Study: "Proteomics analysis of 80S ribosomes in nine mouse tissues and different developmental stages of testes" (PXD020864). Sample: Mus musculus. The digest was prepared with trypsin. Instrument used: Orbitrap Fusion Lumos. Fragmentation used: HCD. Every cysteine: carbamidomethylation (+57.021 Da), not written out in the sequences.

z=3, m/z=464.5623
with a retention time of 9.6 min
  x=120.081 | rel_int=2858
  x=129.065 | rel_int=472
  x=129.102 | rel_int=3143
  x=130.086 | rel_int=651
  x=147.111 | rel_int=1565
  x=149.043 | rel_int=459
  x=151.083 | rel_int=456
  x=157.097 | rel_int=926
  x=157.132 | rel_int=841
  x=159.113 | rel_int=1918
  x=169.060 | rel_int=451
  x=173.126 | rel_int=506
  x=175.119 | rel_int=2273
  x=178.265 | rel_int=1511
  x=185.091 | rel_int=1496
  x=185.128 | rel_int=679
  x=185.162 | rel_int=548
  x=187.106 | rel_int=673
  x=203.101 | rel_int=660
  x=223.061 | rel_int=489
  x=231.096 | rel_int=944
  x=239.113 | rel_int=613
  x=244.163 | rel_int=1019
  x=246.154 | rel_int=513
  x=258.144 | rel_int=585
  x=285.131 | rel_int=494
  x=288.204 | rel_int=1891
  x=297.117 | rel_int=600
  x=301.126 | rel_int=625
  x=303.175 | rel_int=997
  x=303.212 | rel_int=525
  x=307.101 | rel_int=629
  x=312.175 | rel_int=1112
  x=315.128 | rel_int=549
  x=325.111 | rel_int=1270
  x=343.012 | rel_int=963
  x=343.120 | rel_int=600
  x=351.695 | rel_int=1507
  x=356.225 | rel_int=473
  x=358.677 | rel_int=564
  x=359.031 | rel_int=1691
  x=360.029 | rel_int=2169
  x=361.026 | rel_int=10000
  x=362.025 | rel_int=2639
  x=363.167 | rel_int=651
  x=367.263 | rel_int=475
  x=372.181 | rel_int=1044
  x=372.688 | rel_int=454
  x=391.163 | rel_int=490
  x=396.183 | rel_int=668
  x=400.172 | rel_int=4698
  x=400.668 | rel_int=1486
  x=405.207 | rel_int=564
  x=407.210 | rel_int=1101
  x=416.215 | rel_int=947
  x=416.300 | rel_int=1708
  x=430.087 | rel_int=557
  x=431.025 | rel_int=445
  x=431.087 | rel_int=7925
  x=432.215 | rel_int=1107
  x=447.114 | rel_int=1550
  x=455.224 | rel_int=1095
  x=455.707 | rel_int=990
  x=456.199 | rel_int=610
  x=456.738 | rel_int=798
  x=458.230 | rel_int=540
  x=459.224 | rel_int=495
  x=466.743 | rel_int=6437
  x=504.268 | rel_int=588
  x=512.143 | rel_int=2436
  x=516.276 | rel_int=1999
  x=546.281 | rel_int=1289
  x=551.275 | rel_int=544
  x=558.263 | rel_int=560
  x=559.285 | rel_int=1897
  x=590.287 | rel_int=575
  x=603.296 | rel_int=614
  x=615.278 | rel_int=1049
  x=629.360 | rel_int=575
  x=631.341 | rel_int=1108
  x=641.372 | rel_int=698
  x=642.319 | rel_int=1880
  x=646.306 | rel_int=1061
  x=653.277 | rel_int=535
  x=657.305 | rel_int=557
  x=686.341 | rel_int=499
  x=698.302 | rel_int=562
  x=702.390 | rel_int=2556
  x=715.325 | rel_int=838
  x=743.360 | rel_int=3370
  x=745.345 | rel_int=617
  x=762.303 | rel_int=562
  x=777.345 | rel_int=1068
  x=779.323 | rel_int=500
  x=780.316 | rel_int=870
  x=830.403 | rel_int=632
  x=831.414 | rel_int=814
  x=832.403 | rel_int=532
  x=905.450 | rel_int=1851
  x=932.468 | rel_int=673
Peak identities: [(466.743, "y8++"), (702.390, "y6"), (175.119, "y1"), (516.276, "y9++"), (351.695, "y6++"), (631.341, "y5"), (432.215, "y3"), (407.210, "y7-H2O++"), (303.175, "y2"), (416.215, "y7++"), (831.414, "y7"), (932.468, "y8"), (603.296, "y11++"), (343.120, "b4-H2O"), (551.275, "y10-NH3++"), (458.230, "y8-NH3++"), (169.060, "b2-H2O")]
Call: EGSSVTEAAKEQR - 0.99
PTMs: none
Calculated mass: 1390.6688 Da
Mass error: -2.7 ppm
Matched intensity: 19%
Backbone bonds with an ion: 9 of 12
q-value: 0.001
Organism: Mus musculus
Measured neutral mass: 1390.665 Da
Residues the ladder does not order: E1-G2, A9-K10